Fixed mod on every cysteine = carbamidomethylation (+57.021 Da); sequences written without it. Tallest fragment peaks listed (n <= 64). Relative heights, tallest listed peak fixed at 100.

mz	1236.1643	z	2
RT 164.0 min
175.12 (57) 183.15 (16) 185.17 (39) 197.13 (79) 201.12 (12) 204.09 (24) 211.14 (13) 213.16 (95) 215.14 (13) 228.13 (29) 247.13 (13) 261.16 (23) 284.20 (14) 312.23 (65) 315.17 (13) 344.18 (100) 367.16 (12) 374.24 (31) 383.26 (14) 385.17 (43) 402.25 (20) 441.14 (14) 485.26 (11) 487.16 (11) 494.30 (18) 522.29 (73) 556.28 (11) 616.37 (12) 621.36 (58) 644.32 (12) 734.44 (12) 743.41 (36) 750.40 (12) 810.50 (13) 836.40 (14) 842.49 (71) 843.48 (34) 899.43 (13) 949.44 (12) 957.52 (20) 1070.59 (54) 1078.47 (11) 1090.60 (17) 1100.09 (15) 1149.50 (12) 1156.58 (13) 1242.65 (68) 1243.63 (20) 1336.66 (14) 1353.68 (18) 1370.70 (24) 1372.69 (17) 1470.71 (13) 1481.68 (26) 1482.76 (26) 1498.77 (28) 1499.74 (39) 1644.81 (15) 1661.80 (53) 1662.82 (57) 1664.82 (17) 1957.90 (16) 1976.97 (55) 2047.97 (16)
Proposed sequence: VIVIASNLYQQGDIDVNNLNLR
How sure: 99%
Elemental formula: C108H179N31O35
Matched intensity: 39%
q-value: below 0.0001
Source protein: Short chain dehydrogenase,putative (A0A3Q0KIE2)
Ion assignments: 175.12 y1; 185.17 a2; 213.16 b2; 284.20 internal VIA; 312.23 b3; 315.17 internal SNL; 402.25 y3; 743.41 y6; 810.50 b8; 842.49 y7; 957.52 y8; 1070.59 y9; 1242.65 y11; 1353.68 y12-NH3; 1370.70 y12; 1498.77 y13; 1644.81 y14-NH3; 1661.80 y14

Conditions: The sample analysed here came from Schistosoma mansoni. Recorded for this sample: material: male posterior third (back end); time: adult, 45 days after mouse infection; sex: male. Proteolytic enzyme: trypsin.